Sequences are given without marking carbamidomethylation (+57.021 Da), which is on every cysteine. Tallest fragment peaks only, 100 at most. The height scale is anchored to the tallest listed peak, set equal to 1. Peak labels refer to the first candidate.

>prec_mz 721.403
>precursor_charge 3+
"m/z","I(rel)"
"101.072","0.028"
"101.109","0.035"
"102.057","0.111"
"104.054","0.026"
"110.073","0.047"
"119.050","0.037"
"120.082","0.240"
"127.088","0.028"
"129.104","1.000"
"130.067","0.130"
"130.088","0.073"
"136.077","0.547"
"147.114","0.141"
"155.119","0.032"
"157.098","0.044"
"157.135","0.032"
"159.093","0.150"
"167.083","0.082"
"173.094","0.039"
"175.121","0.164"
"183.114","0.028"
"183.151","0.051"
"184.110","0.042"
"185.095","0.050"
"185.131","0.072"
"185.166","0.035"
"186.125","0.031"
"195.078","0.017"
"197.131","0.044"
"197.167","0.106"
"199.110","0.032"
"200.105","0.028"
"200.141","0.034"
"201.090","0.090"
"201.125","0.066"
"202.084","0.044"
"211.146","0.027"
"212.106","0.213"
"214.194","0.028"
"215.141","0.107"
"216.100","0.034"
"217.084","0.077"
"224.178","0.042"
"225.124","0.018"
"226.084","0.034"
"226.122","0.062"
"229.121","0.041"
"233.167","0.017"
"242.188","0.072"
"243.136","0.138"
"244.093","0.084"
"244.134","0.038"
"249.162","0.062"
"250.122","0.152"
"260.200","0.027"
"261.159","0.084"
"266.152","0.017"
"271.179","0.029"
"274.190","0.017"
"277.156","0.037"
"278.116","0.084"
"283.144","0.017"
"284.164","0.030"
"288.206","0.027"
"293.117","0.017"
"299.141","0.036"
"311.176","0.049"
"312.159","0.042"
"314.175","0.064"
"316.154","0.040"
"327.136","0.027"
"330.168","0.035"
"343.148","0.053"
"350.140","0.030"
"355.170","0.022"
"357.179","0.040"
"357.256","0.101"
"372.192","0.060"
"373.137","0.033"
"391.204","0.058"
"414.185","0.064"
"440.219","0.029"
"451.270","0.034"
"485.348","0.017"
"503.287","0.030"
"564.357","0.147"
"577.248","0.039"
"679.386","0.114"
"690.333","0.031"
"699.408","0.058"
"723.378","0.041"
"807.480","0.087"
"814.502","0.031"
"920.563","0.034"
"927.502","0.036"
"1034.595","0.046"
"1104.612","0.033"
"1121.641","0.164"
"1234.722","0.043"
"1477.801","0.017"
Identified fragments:
  136.077 imm Y
  175.121 y1
  1121.641 y9
  564.357 y4
  679.386 y5
  102.057 imm E
  807.480 y6
  242.188 b2
  314.175 internal IAE
  391.204 b7-NH3^2
  1034.595 y8
  1234.722 y10
  224.178 b2-H2O
  312.159 internal EIS-H2O
  357.179 internal LEN
  927.502 b8
  101.109 a1
  330.168 internal EIS
  920.563 y7
  451.270 y3
  1104.612 y9-NH3
  373.137 internal ENE
  271.179 y2-NH3
  214.194 a2
  288.206 y2
  1477.801 y12
Candidates:
#1 KIAELENEISNLKDLYLR isolated at M+1 (85%)
#2 KIAELEN[Deamidated]EISNLKDLYLR (5%)
A deamidated peptide is hard to tell from a heavier isotope of the unmodified one.
Mods: none; Formula: C96H161N25O31; Theoretical neutral mass: 2160.1790 Da; Matched intensity: 29%; Residues the ladder does not order: K1-I2, A3-E6, N7-E8

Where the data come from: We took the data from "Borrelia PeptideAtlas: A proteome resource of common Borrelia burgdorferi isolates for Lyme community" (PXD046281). The sample was prepared from Borreliella burgdorferi. The sample: strain: B31; time: stationary phase; method: Q Exactive.